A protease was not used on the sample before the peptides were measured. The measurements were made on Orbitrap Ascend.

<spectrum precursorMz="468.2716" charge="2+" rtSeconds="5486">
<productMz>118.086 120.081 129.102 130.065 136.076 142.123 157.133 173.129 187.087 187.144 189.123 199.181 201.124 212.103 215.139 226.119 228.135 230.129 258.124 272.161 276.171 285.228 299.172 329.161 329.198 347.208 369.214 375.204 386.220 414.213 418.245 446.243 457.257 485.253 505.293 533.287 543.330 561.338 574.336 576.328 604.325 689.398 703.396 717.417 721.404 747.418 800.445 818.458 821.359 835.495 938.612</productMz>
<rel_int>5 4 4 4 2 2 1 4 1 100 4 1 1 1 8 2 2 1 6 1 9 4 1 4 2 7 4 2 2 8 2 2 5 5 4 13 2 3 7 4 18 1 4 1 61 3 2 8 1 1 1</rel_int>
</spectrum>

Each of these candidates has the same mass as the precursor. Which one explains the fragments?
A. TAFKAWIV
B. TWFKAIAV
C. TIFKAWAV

TIFKAWAV (C). Matched b and y ions: 2 for A, 4 for B and 10 for C.

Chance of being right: 99%
Identified fragments:
ion	m/z
y(1)	118.09
Imm-F	120.08
a(2)	187.14
y(2)	189.12
b(2)	215.14
internal-AW-CO	230.13
internal-AW	258.12
internal-FK	276.17
internal-AWA	329.16
internal-FKA	347.21
y(3)	375.20
internal-KAW	386.22
y(4)	446.24
internal-KAWA	457.26
internal-FKAW	533.29
b(5)-H2O	543.33
b(5)	561.34
y(5)	574.34
y(6)	721.40
b(6)	747.42
b(7)-H2O	800.45
b(7)	818.46